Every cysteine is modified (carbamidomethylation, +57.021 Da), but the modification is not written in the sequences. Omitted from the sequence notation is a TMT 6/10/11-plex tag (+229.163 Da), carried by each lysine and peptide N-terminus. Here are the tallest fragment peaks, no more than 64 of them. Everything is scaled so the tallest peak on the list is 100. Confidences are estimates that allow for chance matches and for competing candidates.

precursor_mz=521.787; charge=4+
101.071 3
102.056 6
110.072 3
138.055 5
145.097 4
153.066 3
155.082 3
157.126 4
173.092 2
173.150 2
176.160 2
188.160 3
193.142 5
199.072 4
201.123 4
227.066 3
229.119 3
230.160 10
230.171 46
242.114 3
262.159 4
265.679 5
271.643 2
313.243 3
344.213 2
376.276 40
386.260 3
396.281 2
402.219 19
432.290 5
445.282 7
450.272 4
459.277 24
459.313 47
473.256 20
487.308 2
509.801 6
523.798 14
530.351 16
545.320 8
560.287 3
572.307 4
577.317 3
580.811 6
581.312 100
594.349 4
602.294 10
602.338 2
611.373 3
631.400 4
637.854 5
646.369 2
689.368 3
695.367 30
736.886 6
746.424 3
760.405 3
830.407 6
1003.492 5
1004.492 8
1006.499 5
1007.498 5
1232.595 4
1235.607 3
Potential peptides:
#1 GDASKEDIDTAM[+15.9949]K, 99%
Modifications: oxidation on M12; Molecular formula: C79[13C]12H153N18[15N]3O31S; Intensity explained: 75%; Cleavages seen: 11 of 12; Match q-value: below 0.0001; Source protein: Hydroxyacyl-coenzyme A dehydrogenase, mitochondrial (Hadh, Q61425); Position in protein: 237-249
Peaks accounted for:
101.071 3 ?
102.056 6 imm E
110.072 3 ?
138.055 5 ?
145.097 4 TA-CO internal
153.066 3 ?
155.082 3 TA-H2O internal
157.126 4 ?
173.092 2 TA internal
173.150 2 ?
176.160 2 ?
188.160 3 ?
193.142 5 ?
199.072 4 ?
201.123 4 DI-CO internal
227.066 3 ?
229.119 3 DI internal
230.160 10 y2-CH4SO 2+
230.171 46 intact tag
242.114 3 ?
262.159 4 y2 2+
265.679 5 ?
271.643 2 ?
313.243 3 ?
344.213 2 ?
376.276 40 y1
386.260 3 ?
396.281 2 ?
402.219 19 b2
432.290 5 ?
445.282 7 ?
450.272 4 b5-H2O 2+
459.277 24 b5 2+
459.313 47 y2-CH4SO
473.256 20 b3
487.308 2 KE internal
509.801 6 ?
523.798 14 b6 2+
530.351 16 y3-CH4SO
545.320 8 ?
560.287 3 b4
572.307 4 b7-H2O 2+
577.317 3 y3-NH3
580.811 6 ?
581.312 100 b7 2+
594.349 4 y3
602.294 10 ?
602.338 2 KED internal
611.373 3 ?
631.400 4 y4-CH4SO
637.854 5 b8 2+
646.369 2 ?
689.368 3 SKED internal
695.367 30 b9 2+
736.886 6 b10-H2O 2+
746.424 3 y5-CH4SO
760.405 3 ?
830.407 6 ?
1003.492 5 ?
1004.492 8 ?
1006.499 5 ?
1007.498 5 ?
1232.595 4 ?
1235.607 3 ?

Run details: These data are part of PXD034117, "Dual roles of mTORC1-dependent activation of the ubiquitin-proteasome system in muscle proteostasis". Organism(s): Mus musculus. The sample: material: skeletal muscle. The proteins underwent trypsin digestion. The peptides were measured on Q Exactive HF.